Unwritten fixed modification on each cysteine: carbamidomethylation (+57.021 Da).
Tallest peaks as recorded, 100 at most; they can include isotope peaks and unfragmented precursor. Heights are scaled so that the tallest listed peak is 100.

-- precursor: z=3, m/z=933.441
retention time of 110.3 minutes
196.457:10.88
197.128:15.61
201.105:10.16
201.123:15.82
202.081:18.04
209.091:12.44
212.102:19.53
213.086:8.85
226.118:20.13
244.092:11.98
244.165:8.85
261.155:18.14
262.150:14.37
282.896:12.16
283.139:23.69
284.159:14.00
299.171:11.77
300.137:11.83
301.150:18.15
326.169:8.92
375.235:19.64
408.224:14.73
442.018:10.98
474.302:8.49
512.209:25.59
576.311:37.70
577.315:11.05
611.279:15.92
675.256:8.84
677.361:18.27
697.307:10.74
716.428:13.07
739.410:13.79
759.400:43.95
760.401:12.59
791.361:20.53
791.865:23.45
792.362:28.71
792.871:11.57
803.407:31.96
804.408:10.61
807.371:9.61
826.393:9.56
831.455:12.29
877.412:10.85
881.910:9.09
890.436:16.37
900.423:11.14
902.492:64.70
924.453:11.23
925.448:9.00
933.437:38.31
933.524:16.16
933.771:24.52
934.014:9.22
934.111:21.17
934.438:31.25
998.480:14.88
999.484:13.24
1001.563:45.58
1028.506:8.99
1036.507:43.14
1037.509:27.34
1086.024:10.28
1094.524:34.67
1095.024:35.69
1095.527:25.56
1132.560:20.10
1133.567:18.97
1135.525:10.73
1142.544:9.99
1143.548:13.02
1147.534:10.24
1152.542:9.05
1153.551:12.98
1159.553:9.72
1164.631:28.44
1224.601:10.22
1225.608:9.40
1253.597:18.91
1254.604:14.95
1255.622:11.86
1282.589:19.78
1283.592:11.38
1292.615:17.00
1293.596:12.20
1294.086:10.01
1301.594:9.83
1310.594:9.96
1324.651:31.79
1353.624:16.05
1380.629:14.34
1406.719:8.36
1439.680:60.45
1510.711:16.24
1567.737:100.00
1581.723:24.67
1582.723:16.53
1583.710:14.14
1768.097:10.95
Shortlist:
1. VPNNGEPQADFSHLQQPFDTPAFNK: high
Modifications: none
Formula: C125H180N34O40
Monoisotopic mass: 2797.3096 Da
Backbone bonds with an ion: 10 of 24
Organism: Sparus aurata
Measured neutral mass: 2797.301 Da
Marked peaks:
mz,ion
197.128,b2
261.155,y2
408.224,y3
576.311,y5
577.315,y5 M+1
611.279,b6
677.361,y6
697.307,b13^2
881.910,b16^2
900.423,y24^3
933.437,precursor^3
933.771,precursor^3 M+1
934.111,precursor^3 M+2
934.438,precursor^3 M+3
1036.507,y9
1037.509,y9 M+1
1086.024,y19-17^2
1094.524,y19^2
1095.024,y19^2 M+1
1095.527,y19^2 M+2
1147.534,y10-17
1292.615,y11
1301.594,y23^2

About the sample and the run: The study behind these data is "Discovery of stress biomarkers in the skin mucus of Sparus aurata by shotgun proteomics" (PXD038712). Species: Sparus aurata. Conditions of this sample: material: skin mucus; treatment: hypoxia. For digestion, trypsin was used. Note that the instrument was Q Exactive.